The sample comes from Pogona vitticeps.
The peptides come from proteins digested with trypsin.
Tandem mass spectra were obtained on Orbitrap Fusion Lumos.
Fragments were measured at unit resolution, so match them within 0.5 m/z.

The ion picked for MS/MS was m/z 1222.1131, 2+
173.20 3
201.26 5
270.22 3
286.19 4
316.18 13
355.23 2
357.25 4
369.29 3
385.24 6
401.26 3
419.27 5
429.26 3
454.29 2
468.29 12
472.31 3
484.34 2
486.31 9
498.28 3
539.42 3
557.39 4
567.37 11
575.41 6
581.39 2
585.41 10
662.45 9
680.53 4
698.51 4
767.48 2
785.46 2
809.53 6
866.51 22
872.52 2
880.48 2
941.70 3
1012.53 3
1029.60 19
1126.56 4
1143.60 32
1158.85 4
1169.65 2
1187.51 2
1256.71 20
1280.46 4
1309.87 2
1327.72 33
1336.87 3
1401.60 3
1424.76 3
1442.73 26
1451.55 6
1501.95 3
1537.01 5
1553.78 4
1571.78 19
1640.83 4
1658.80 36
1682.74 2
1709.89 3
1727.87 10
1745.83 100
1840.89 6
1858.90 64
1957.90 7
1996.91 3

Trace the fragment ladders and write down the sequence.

The precursor's neutral mass is 2442.212 Da, given m/z 1222.1131 and charge 2+.

y fragments, read from the C-terminus, starting with one water and one proton (19.018):
y? 419.27: +400.25 = a stretch of undetermined residues
y? 575.41: +156.14 = a mass that would fit R, or G + V
y? 662.45: +87.04 = S
y? 809.53: +147.08 = F
y? 866.51: +56.98 = G
y? 1029.60: +163.09 = Y
y? 1143.60: +114.00 = N
y? 1256.71: +113.11 = L/I
y? 1327.72: +71.01 = A
y? 1442.73: +115.01 = D
y? 1571.78: +129.05 = E
y? 1658.80: +87.02 = S
y? 1745.83: +87.03 = S
y? 1858.90: +113.07 = L/I
y? 1957.90: +99.00 = V
How far from the last y ion to MH+? 485.32 = a stretch of undetermined residues

Series: b; read from: N-terminus; start: a proton (1.007):
b2 201.26: +200.25 = a mass that would fit A + E, or L/I + S, or T + V
b3 316.18: +114.92 = D
b4 429.26: +113.08 = L/I
b5 486.31: +57.05 = G
b6 585.41: +99.10 = V
b7 698.51: +113.10 = L/I
b8 785.46: +86.95 = S
b9 872.52: +87.06 = S
b? 1187.51: +314.99 = a mass that would fit E + W

What the steps support is [200.25 Da]DLGVLSSEDALNYGFS[156.14 Da][400.25 Da]; they leave the rest open. L is written for L/I.

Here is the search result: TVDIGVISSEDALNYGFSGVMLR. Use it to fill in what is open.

TV weighs 200.116, for the gap of 200.25.
GV weighs 156.090, for the gap of 156.14.
MLR weighs 400.226, for the gap of 400.25.
The whole peptide comes to 2442.210 Da, against 2442.212 measured.

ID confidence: 99%
Peak annotations:
419.27 y3
575.41 y5
662.45 y6
809.53 y7
866.51 y8
1029.60 y9
1143.60 y10
1256.71 y11
1327.72 y12
1442.73 y13
1571.78 y14
1658.80 y15
1745.83 y16
1858.90 y17
1957.90 y18
201.26 b2
316.18 b3
429.26 b4
486.31 b5
585.41 b6
698.51 b7
785.46 b8
872.52 b9
1187.51 b12
270.22 y2-H2O
1012.53 y9-NH3
1126.56 y10-NH3
1424.76 y13-H2O
1553.78 y14-H2O
1640.83 y15-H2O
1727.87 y16-H2O
468.29 b5-H2O
567.37 b6-H2O
680.53 b7-H2O
767.48 b8-H2O
1169.65 b12-H2O
173.20 a2